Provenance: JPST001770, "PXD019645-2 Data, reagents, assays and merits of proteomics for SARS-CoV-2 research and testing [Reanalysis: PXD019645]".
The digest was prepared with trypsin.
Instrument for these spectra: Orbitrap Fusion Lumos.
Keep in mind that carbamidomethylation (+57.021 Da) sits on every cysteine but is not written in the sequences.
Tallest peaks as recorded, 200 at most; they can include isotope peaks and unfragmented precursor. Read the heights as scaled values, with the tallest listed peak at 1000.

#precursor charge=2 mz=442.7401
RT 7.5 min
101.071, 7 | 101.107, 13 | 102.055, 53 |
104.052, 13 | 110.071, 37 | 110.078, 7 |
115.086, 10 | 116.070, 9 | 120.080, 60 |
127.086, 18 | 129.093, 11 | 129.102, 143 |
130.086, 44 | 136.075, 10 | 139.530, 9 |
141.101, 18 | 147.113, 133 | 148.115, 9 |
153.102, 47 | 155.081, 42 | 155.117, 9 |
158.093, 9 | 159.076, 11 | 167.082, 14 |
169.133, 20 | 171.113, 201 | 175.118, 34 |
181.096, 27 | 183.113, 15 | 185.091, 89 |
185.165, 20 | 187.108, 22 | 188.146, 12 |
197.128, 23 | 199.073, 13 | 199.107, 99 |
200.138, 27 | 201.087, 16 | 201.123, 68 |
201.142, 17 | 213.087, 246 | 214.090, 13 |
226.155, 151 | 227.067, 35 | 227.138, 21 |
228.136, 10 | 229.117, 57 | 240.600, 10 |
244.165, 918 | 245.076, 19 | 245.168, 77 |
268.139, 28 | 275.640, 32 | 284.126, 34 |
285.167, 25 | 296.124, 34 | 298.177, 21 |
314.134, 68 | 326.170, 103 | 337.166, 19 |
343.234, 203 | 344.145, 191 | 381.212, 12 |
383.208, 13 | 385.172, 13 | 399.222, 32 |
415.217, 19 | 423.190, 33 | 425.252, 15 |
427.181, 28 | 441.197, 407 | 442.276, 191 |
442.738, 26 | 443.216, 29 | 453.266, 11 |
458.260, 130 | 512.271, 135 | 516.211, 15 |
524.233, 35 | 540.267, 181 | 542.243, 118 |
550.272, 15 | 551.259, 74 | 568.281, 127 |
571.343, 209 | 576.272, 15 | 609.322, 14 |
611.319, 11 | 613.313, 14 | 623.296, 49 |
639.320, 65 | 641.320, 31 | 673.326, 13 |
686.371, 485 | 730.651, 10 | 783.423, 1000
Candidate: TPDIDVPK (50%); alternatively TPDLDVPK (50%)
Matched peaks for the leading candidate: 101.107 imm(K); 129.102 y1-H2O+; 130.086 y1-NH3+; 147.113 y1+; 148.115 y1+ isotope; 169.133 int. VP-CO; 171.113 a2+; 181.096 b2-H2O+; 185.091 int. PD-CO; 197.128 int. VP; 199.107 b2+; 201.123 int. DI-CO; 213.087 int. PD; 214.090 int. PD isotope; 226.155 y2-H2O+; 227.138 y2-NH3+; 229.117 int. DI; 244.165 y2+; 245.168 y2+ isotope; 296.124 b3-H2O+; 314.134 b3+; 326.170 int. PDI; 343.234 y3+; 344.145 int. DID; 383.208 y7-H2O++; 441.197 int. PDID; 442.738 prec++; 443.216 int. DIDV; 458.260 y4+; 524.233 b5-H2O+; 540.267 int. PDIDV; 542.243 b5+; 571.343 y5+; 641.320 b6+; 686.371 y6+; 783.423 y7+